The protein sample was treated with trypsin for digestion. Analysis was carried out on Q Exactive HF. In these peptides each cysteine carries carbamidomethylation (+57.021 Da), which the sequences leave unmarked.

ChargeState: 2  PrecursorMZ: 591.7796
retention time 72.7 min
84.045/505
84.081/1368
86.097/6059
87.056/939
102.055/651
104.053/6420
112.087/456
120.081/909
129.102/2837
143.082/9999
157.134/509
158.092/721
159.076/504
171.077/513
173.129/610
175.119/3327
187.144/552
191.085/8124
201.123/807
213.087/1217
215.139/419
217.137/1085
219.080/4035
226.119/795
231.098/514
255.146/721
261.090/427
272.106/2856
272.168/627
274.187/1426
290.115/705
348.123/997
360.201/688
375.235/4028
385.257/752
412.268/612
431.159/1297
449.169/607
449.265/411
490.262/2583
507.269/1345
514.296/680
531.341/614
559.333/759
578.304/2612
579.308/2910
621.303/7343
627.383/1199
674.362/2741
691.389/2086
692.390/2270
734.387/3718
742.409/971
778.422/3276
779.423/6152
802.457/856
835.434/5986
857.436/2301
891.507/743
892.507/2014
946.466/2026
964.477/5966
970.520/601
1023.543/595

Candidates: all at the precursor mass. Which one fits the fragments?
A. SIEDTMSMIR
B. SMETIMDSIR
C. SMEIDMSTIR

Candidate B: SMETIMDSIR.

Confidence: firm, 99%
Marked peaks: 84.05 imm. E-H2O; 86.10 imm. L/I; 102.06 imm. E; 104.05 imm. M; 112.09 imm. R-NH3; 158.09 y1-NH3; 173.13 int. SI-CO; 175.12 y1; 187.14 int. TI-CO; 191.09 a2; 201.12 int. SI; 213.09 int. ET-H2O; 215.14 int. TI; 219.08 b2; 231.10 int. ET; 261.09 int. ME; 348.12 b3; 375.24 y3; 431.16 b4-H2O; 449.17 b4; 490.26 y4; 621.30 y5; 734.39 y6; 835.43 y7; 946.47 y8-H2O; 964.48 y8
Apparently also in the isolation window: GTMLSIAFANR [z=2] - 159.08 b2; 290.12 b3; 360.20 y3; 507.27 y4; 578.30 y5; 691.39 y6; 778.42 y7; 891.51 y8